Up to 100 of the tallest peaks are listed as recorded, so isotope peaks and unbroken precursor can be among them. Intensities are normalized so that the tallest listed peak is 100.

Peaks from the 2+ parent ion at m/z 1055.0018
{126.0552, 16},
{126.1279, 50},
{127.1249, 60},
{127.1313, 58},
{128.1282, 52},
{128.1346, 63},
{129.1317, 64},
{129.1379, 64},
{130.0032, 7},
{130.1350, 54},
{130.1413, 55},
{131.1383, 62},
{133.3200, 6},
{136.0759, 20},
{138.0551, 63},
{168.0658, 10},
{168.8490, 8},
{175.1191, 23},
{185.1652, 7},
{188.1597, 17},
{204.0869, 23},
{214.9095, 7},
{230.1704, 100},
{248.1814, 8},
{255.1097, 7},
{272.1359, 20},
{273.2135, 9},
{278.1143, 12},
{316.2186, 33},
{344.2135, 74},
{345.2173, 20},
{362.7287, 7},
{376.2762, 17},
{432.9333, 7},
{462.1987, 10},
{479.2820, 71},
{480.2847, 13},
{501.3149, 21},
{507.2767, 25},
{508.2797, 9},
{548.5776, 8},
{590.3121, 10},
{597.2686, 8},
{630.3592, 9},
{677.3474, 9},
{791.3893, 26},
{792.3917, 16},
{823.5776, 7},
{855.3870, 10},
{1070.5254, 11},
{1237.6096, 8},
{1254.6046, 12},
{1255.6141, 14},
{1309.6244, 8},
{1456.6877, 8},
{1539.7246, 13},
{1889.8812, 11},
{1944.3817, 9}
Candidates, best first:
1) [+229.1629]-NYM[+15.9949]SNPSYNYEIVNR [firm]
Chemical formula: C89[13C]4H138N23[15N]O30S | Calculated mass: 2107.9836 Da | Bond coverage: 7 of 14 | Protein match: Cytoplasmic dynein 1 heavy chain 1 (Dync1h1, Q9JHU4) | Protein positions: 3368-3382 | Species: Mus musculus | Observed mass: 2107.989 Da
Assignments:
230.1704  intact tag
344.2135  b1
479.2820  a2
129.1317  tag reporter
129.1379  tag reporter
128.1346  tag reporter
131.1383  tag reporter
127.1249  tag reporter
127.1313  tag reporter
130.1413  tag reporter
130.1350  tag reporter
128.1282  tag reporter
126.1279  tag reporter
316.2186  a1
791.3893  b5-CH4SO
507.2767  b2
175.1191  y1
501.3149  y4
345.2173  b1 M+1
272.1359  y2-NH3
136.0759  imm Y
792.3917  b5-CH4SO M+1
1255.6141  y10 M+1
480.2847  a2 M+1
1254.6046  y10
278.1143  YN internal
1070.5254  y8
855.3870  b5
590.3121  b3-CH4SO
462.1987  NPSY internal
508.2797  b2 M+1
677.3474  b4-CH4SO
630.3592  y5

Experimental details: Source species: Mus musculus. Experimental condition: material: spinal cord, Triton X-100 insoluble fraction; extract: 0.5% Triton X-100 insoluble fraction. Peptides were produced with trypsin as the protease. The mass spectrometer used for acquisition was Orbitrap Fusion Lumos.